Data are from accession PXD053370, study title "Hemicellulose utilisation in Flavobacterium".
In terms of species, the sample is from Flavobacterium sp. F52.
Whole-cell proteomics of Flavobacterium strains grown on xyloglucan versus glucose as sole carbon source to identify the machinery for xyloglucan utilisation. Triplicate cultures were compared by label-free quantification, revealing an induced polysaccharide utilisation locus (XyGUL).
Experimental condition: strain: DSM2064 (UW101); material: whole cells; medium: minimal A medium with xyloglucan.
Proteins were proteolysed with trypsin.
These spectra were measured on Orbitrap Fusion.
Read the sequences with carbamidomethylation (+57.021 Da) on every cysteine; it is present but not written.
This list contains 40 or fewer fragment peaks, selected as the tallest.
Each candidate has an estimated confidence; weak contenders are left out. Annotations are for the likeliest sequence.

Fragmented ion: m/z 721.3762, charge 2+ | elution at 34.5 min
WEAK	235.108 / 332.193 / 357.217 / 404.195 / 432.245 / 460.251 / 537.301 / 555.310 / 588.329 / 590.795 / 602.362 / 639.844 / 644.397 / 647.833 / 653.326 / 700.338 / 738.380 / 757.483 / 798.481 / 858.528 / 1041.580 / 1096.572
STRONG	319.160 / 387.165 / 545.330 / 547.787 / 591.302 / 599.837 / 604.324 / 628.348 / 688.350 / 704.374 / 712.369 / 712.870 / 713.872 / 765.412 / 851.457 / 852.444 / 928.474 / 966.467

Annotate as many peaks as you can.
y3 +QGK (332.19); y4 +Q (460.25); y6 +LM (704.37); y8 +DF (966.47); y9^2 +K (547.79); y10^2 +L (604.32); y11^2 +A (639.84); b2 +YA (235.11); b5 +LKD (591.30); b6 +F (738.38); b7 +L (851.46); precursor-H2O^2 (712.37); precursor-NH3^2 (712.87)

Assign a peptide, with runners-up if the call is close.
YALKDFLMQQGK (prob. 99%)

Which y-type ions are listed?
y3, y4, y6, y8, y9, y10 and y11.

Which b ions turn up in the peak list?
b2, b5, b6 and b7.

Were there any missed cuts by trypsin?
1 altogether: after K4.